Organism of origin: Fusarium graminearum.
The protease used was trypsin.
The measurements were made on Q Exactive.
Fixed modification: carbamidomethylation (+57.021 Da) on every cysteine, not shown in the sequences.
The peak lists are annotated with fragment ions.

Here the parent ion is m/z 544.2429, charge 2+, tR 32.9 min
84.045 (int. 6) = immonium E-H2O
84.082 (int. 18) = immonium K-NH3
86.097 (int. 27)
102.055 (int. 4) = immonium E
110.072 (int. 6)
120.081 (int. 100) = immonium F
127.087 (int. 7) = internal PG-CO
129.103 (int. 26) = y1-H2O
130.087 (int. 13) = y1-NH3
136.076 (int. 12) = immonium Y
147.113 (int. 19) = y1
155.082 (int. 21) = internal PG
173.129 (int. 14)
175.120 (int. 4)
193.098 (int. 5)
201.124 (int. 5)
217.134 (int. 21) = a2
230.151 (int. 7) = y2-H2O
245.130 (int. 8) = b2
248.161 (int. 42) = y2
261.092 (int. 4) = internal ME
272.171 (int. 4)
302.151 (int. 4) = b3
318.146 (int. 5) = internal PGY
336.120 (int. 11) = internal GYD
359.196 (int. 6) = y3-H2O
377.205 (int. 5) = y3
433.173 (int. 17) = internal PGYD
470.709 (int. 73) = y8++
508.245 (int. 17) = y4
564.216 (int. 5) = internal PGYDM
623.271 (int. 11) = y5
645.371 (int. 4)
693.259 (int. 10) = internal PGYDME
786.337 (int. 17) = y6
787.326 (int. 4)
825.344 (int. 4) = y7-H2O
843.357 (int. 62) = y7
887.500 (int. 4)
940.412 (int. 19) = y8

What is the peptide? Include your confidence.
{"FPGYDMETK": 0.99}

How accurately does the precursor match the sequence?
Calculated m/z 544.2419 implies an error of +1.9 ppm.

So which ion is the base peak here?
That's immonium F at m/z 120.081, in other words the immonium ion of phenylalanine.

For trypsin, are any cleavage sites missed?
Missed sites: 0.